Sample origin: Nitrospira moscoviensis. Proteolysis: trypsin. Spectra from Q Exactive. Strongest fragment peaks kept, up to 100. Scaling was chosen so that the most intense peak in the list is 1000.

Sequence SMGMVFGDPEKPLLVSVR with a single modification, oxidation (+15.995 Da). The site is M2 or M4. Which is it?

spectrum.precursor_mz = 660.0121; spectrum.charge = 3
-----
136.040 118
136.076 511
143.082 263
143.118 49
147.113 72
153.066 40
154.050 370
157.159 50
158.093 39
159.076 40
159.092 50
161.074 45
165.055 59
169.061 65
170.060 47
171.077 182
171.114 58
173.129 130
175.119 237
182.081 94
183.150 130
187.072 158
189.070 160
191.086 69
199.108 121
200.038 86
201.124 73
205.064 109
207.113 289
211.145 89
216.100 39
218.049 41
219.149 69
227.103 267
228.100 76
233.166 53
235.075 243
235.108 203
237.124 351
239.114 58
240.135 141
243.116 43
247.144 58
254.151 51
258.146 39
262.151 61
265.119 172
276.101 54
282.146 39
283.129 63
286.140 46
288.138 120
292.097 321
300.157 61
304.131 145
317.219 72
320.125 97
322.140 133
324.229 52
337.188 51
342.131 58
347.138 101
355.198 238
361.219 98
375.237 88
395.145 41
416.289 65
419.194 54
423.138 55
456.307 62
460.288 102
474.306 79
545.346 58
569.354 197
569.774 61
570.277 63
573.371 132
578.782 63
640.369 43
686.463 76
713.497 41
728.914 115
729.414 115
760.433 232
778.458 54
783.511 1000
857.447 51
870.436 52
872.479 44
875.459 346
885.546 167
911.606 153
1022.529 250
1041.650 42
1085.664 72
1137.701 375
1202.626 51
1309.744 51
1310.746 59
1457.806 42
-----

Ion evidence (b2 at 235.075, b3 at 292.097 and y16(2+) at 872.479) fits M2, not M4. The modification is placed on M2, which gives SM(+15.99)GMVFGDPEKPLLVSVR.

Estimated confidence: very strong
Interpreted peaks:
m/z 175.119: y1
m/z 361.219: y3
m/z 460.288: y4
m/z 573.371: y5
m/z 686.463: y6
m/z 783.511: y7
m/z 911.606: y8
m/z 456.307: y8(2+)
m/z 1137.701: y10
m/z 569.354: y10(2+)
m/z 1309.744: y12
m/z 728.914: y13(2+)
m/z 872.479: y16(2+)
m/z 235.075: b2
m/z 292.097: b3
m/z 423.138: b4
m/z 158.093: y1-NH3
m/z 171.077: b2-CH4SO
m/z 228.100: b3-CH4SO
m/z 395.145: a4
m/z 288.138: int. GMV
m/z 320.125: int. FGD
m/z 324.229: int. PLL
m/z 337.188: int. PEK-H2O
m/z 342.131: int. DPE
m/z 355.198: int. PEK
m/z 419.194: int. VFGD
m/z 729.414: y13(2+) M+1
m/z 1310.746: y12 M+1
Likely interfering peptide: YASLGDVVVVAVK [z=2] - y1 147.113, b2 235.108, y3 317.219, b3 322.140, y4 416.289, y7 713.497, y9 885.546, y11 1085.664